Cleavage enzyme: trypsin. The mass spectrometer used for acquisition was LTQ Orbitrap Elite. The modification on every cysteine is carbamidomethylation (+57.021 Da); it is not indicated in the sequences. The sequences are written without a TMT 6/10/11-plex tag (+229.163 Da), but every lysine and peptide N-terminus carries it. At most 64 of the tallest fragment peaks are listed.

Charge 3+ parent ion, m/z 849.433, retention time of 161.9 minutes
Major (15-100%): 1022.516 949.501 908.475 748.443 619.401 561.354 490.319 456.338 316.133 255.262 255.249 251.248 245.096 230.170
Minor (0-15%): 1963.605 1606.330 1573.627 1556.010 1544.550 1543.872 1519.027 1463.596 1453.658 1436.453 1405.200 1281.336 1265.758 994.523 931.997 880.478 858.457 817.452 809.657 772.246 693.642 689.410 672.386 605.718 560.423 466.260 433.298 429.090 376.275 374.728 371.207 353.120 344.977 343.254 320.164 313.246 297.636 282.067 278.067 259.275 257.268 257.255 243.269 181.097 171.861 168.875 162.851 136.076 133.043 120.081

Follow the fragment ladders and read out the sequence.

At charge 3+, a precursor m/z of 849.433 gives a neutral mass of 2545.277 Da.

Take water plus a proton (19.018) as the start and read the y series from the C-terminus:
y1 376.275: +357.257 = K(+229.16)
y2 433.298: +57.023 = G
y3 490.319: +57.021 = G
y4 561.354: +71.035 = A
y5 689.410: +128.056 = Q
y7 949.501: +260.091 = possibly E + M
Delta (MH+ - last y): 1596.78 = unidentified residues

b ladder from the N-terminus, baseline proton = 1.007:
b1 343.254: +342.247 = L/I with the terminal +229.16
b2 456.338: +113.084 = L/I
b3 619.401: +163.063 = Y
b4 748.443: +129.042 = E
b5 908.475: +160.032 = C(+57.02)
b6 1022.516: +114.041 = N

Between the cleavages of b 1022.516 and y 949.501, by the precursor mass: 575.27 = unidentified residues

That gives LLYECN[575.27 Da][260.091 Da]QAGGK; these steps do not settle the rest. Leu and Ile weigh the same, so both are written L.

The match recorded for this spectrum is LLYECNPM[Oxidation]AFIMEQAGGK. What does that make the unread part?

575.27 Da is PM[Oxidation]AFI, whose residues add up to 575.278.
260.091 Da is ME, whose residues add up to 260.083.
Calculated mass 2545.278 Da; observed 2545.277 Da.

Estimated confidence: very likely
Assignments: y1 = 376.275; y2 = 433.298; y3 = 490.319; y4 = 561.354; y5 = 689.410; y7 = 949.501; b1 = 343.254; b2 = 456.338; b3 = 619.401; b4 = 748.443; b5 = 908.475; b6 = 1022.516; y5-NH3 = 672.386; a5 = 880.478; a6 = 994.523; int(PM[Oxidation]) = 245.096; int(PM[Oxidation]A) = 316.133; imm F = 120.081; imm C(cam) = 133.043; imm Y = 136.076; whole tag = 230.170